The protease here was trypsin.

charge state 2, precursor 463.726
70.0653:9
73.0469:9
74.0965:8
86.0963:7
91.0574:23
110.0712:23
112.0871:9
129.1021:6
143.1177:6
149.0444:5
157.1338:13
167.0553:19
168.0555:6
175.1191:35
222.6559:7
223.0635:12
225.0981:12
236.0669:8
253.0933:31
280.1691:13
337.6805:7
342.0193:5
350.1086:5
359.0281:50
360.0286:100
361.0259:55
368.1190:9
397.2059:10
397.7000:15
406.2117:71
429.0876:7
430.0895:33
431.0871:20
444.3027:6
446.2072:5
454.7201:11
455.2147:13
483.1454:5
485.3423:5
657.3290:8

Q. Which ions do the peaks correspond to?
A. 175.1191 y1, 444.3027 y3, 280.1691 y4^2, 337.6805 y5^2, 406.2117 y6^2, 253.0933 b2, 368.1190 b3, 483.1454 b4, 657.3290 y5-17, 397.2059 y6-18^2, 397.7000 y6-17^2, 350.1086 b3-18, 225.0981 a2, 454.7201 precursor-18^2, 455.2147 precursor-17^2, 86.0963 imm(L/I), 110.0712 imm(H), 112.0871 imm(R-17)

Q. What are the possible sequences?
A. DHDDLRR
Probability correct: 95%

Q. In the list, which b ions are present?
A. b2, b3 and b4.

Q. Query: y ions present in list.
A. y1, y3, y4, y5 and y6.

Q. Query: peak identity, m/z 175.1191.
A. m/z 175.1191 corresponds to y1, i.e. the last residue (R), charge 1+.